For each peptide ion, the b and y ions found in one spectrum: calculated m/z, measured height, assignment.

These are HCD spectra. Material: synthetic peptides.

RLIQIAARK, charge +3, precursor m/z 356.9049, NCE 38
147.113 -- 7 (y1)
223.148 -- 4 (y4++)
256.171 -- 2 (b4++)
270.192 -- 89 (b2)
303.214 -- 5 (y2)
374.251 -- 32 (y3)
383.277 -- 100 (b3)
445.288 -- 89 (y4)
511.335 -- 52 (b4)
558.372 -- 22 (y5)
624.419 -- 2 (b5)
686.431 -- 3 (y6)

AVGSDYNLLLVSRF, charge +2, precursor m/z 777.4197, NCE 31
171.113 -- 52 (b2)
228.134 -- 19 (b3)
322.187 -- 12 (y2)
409.219 -- 68 (y3)
430.193 -- 10 (b5)
508.288 -- 71 (y4)
593.257 -- 10 (b6)
621.372 -- 100 (y5)
734.456 -- 100 (y6)
820.384 -- 14 (b8)
847.540 -- 42 (y7)
933.468 -- 7 (b9)
961.583 -- 62 (y8)
1124.646 -- 35 (y9)
1239.673 -- 31 (y10)
1326.705 -- 15 (y11)
1383.727 -- 99 (y12)

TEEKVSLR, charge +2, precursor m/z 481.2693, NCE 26
175.119 -- 50 (y1)
231.098 -- 70 (b2)
288.203 -- 3 (y2)
301.703 -- 8 (y5++)
360.140 -- 21 (b3)
366.224 -- 59 (y6++)
375.235 -- 47 (y3)
430.745 -- 21 (y7++)
474.303 -- 79 (y4)
488.235 -- 4 (b4)
587.304 -- 13 (b5)
602.398 -- 54 (y5)
731.441 -- 100 (y6)
860.484 -- 6 (y7)

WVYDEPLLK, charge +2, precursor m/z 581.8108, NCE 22
147.113 -- 4 (y1)
260.197 -- 2 (y2)
286.155 -- 36 (b2)
300.192 -- 3 (y5++)
439.237 -- 2 (y7++)
449.218 -- 3 (b3)
470.334 -- 7 (y4)
599.376 -- 5 (y5)
714.403 -- 12 (y6)
877.467 -- 100 (y7)
976.535 -- 12 (y8)
1016.509 -- 2 (b8)

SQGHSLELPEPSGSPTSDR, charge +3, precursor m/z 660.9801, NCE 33
175.119 -- 12 (y1)
288.143 -- 4 (y5++)
410.178 -- 8 (b4)
426.714 -- 4 (b8++)
452.212 -- 55 (y9++)
475.241 -- 5 (b9++)
478.226 -- 3 (y4)
497.210 -- 8 (b5)
565.260 -- 4 (y11++)
575.278 -- 32 (y5)
610.294 -- 9 (b6)
662.310 -- 7 (y6)
719.332 -- 30 (y7)
739.337 -- 40 (b7)
806.364 -- 38 (y8)
852.421 -- 62 (b8)
903.417 -- 100 (y9)
1032.459 -- 8 (y10)
1078.516 -- 17 (b10)
1129.512 -- 4 (y11)